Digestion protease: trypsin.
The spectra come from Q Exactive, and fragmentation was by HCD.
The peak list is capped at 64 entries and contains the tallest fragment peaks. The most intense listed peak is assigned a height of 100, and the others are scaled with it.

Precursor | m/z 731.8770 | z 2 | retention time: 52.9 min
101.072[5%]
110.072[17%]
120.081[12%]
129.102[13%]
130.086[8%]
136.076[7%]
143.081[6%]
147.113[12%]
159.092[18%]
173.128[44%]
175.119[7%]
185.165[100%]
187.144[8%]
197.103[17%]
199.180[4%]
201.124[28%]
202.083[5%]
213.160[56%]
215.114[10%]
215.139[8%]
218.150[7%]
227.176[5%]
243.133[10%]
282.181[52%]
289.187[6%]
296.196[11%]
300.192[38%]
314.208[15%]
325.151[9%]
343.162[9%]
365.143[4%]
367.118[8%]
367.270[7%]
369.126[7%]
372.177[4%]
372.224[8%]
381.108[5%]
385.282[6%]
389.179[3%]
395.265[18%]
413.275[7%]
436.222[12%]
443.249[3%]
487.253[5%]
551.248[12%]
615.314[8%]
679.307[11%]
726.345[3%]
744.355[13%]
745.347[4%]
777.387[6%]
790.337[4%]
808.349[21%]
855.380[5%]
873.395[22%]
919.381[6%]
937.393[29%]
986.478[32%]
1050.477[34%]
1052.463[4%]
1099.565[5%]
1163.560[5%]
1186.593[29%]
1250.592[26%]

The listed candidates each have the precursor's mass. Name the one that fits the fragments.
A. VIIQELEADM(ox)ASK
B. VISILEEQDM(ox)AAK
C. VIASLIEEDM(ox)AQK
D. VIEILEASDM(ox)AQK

B (VISILEEQDM(ox)AAK). b and y ions that find a matching peak: 3 for A, 14 for B, 3 for C and 3 for D.

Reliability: very strong, 99%
What each peak is: 185.17 is a2+; 213.16 is b2+; 282.18 is b3-H2O+; 300.19 is b3+; 1050.48 is y9+; 986.48 is y9-CH4SO+; 1186.59 is y11-CH4SO+; 937.39 is y8+; 201.12 is y2-NH3+; 1250.59 is y11+; 873.40 is y8-CH4SO+; 808.35 is y7+; 395.27 is b4-H2O+; 314.21 is int ISI; 129.10 is y1-H2O+; 744.36 is y7-CH4SO+; 551.25 is y5+; 147.11 is y1+; 436.22 is y4+; 679.31 is y6+; 296.20 is int ISI-H2O; 243.13 is int LE; 130.09 is y1-NH3+; 215.14 is int LE-CO; 372.22 is y4-CH4SO+; 413.28 is b4+; 218.15 is y2+; 289.19 is y3+; 919.38 is y8-H2O+; 143.08 is int AA; 385.28 is a4+; 101.07 is immonium Q; 1163.56 is y10+; 1099.57 is y10-CH4SO+; 487.25 is y5-CH4SO+; 227.18 is int IL; 199.18 is int IL-CO; 372.18 is int LEE; 790.34 is y7-H2O+; 443.25 is int SILE